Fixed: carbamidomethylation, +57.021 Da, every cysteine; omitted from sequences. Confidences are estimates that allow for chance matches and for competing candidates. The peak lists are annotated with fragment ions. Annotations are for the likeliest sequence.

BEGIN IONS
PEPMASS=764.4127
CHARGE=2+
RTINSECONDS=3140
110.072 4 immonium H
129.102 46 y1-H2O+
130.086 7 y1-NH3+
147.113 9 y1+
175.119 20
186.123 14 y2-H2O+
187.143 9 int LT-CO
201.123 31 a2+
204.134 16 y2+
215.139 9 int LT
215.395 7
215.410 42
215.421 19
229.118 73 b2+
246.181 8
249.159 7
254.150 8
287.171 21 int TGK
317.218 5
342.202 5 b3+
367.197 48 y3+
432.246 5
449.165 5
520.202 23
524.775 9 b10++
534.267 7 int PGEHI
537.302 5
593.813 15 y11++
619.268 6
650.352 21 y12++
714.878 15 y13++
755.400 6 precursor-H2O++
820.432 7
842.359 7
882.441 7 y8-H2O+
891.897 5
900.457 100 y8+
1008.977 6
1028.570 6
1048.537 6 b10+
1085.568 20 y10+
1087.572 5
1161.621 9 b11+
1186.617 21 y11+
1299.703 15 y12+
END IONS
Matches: {"VELTGKPGEHIYGK": 0.99}
PTMs: none; Molecular formula: C69H110N18O21; Mass error: +1.0 ppm; Share of listed intensity explained: 73%; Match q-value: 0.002

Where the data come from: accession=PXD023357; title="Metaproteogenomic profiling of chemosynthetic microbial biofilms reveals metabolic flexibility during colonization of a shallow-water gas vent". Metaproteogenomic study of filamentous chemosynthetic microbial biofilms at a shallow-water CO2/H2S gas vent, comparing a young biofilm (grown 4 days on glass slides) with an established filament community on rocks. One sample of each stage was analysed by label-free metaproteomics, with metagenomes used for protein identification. Experimental condition: organism: microbial mat metagenome (Epsilon- and Gammaproteobacteria); material: filamentous microbial biofilm; setting: shallow-water marine gas vent, about 3 m depth; extract: total protein, Laemmli buffer and urea, in-gel trypsin digest; method: label-free nanoLC-MS/MS, C18, Q Exactive HF, data-dependent acquisition. Proteins were digested with trypsin.